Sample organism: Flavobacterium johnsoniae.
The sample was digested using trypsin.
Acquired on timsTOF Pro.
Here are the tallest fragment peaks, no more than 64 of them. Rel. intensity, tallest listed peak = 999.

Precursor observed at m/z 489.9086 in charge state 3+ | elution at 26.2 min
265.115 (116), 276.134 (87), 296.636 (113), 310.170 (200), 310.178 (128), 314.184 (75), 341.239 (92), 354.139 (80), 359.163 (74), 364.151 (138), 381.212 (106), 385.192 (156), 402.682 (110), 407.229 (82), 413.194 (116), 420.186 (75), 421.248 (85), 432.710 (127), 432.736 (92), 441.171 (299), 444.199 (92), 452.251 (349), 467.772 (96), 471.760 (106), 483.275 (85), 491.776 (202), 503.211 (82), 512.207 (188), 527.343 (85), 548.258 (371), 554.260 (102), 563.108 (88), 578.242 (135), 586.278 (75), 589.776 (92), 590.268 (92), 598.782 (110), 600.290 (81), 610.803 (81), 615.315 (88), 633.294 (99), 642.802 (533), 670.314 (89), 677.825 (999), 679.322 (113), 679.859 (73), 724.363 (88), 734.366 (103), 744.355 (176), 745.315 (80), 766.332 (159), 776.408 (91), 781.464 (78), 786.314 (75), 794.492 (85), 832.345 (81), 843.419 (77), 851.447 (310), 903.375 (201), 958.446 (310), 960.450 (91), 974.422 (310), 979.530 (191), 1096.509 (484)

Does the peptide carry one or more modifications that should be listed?
None to report.

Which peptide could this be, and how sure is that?
LASTHDVEYAAYK
Conf.: confident, 99%

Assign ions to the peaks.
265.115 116 n/a
276.134 87 n/a
296.636 113 n/a
310.170 200 n/a
310.178 128 y2
314.184 75 n/a
341.239 92 n/a
354.139 80 internal THD
359.163 74 n/a
364.151 138 internal EYA
381.212 106 y3
385.192 156 n/a
402.682 110 n/a
407.229 82 n/a
413.194 116 n/a
420.186 75 n/a
421.248 85 n/a
432.710 127 n/a
432.736 92 n/a
441.171 299 internal STHD
444.199 92 n/a
452.251 349 y4
467.772 96 n/a
471.760 106 n/a
483.275 85 n/a
491.776 202 n/a
503.211 82 n/a
512.207 188 n/a
527.343 85 n/a
548.258 371 y9++
554.260 102 n/a
563.108 88 n/a
578.242 135 n/a
586.278 75 n/a
589.776 92 y10-H2O++
590.268 92 y10-NH3++
598.782 110 y10++
600.290 81 n/a
610.803 81 n/a
615.315 88 y5
633.294 99 y11-H2O++
642.802 533 n/a
670.314 89 n/a
677.825 999 y12++
679.322 113 n/a
679.859 73 n/a
724.363 88 b7
734.366 103 n/a
744.355 176 y6
745.315 80 n/a
766.332 159 n/a
776.408 91 n/a
781.464 78 n/a
786.314 75 n/a
794.492 85 n/a
832.345 81 n/a
843.419 77 y7
851.447 310 n/a
903.375 201 n/a
958.446 310 y8
960.450 91 n/a
974.422 310 n/a
979.530 191 n/a
1096.509 484 n/a

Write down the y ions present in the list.
y2, y3, y4, y5, y6, y7, y8, y9, y10 and y12.

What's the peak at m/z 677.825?
The peak at m/z 677.825 comes from y12++, that is, the last 12 residues (ASTHDVEYAAYK), charge 2+.